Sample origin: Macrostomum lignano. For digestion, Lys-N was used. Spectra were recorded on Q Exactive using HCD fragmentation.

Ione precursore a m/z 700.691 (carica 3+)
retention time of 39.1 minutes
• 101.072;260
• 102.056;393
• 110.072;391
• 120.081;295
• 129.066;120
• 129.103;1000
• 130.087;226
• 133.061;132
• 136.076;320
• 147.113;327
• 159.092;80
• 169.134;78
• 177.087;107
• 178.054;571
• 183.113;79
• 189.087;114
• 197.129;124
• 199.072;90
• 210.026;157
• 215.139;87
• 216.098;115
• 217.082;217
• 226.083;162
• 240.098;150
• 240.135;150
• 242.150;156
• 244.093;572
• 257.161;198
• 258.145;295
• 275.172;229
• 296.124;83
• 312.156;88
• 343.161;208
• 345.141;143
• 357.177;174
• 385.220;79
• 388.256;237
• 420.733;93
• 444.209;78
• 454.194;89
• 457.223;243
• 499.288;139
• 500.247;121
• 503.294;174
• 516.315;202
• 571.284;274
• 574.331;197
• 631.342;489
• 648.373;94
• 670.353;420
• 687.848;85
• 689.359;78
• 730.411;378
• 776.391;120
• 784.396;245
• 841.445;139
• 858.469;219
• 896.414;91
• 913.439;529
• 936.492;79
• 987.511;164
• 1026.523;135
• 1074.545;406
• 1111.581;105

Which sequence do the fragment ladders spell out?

Precursor at m/z 700.691 and 3+, hence neutral mass 2099.051 Da.

Reading from the C-terminal end, the y series starts at water plus a proton (19.018):
y1 147.113: +128.095 = K
y2 275.172: +128.059 = Q
y3 388.256: +113.084 = L/I
y4 516.315: +128.059 = Q
y5 631.342: +115.027 = D
y6 730.411: +99.069 = V
y7 858.469: +128.058 = Q
y8 987.511: +129.042 = E
y9 1074.545: +87.034 = S
Delta mass, final y ion to intact peptide (MH+): 1025.51 = a gap, left open

The b series goes from the N-terminus, and its starting value is a proton (1.007):
b2 257.161: +256.154 = a gap consistent with K + Q
b3 385.220: +128.059 = Q
b4 500.247: +115.027 = D
b5 571.284: +71.037 = A
b6 670.353: +99.069 = V
b7 784.396: +114.043 = N
b8 913.439: +129.043 = E
b9 1026.523: +113.084 = L/I

These singly charged ions give only part of the sequence: {256.154}QDAVNELSEQVDQLQK. L stands for leucine or isoleucine, which have the same mass.

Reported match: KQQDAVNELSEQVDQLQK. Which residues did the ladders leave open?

256.154: KQ, 256.154 by calculation
The peptide's calculated mass is 2099.049 Da.

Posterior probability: 99%
Annotation:
- imm(Q), 101.072
- imm(E), 102.056
- y1-18, 129.103
- y1-17, 130.087
- y1, 147.113
- int SE-28, 189.087
- int SE-18, 199.072
- int QD-28, 216.098
- int SE, 217.082
- b2-17, 240.135
- int QL, 242.150
- int QD, 244.093
- b2, 257.161
- y2-17, 258.145
- y2, 275.172
- int VNE, 343.161
- int SEQ, 345.141
- int NEL, 357.177
- b3, 385.220
- y3, 388.256
- y7-18(2+), 420.733
- int NELS, 444.209
- b8(2+), 457.223
- y4-17, 499.288
- b4, 500.247
- y4, 516.315
- b5, 571.284
- y5, 631.342
- b6, 670.353
- y6, 730.411
- b7, 784.396
- y7-17, 841.445
- y7, 858.469
- b8-17, 896.414
- b8, 913.439
- y8, 987.511
- b9, 1026.523
- y9, 1074.545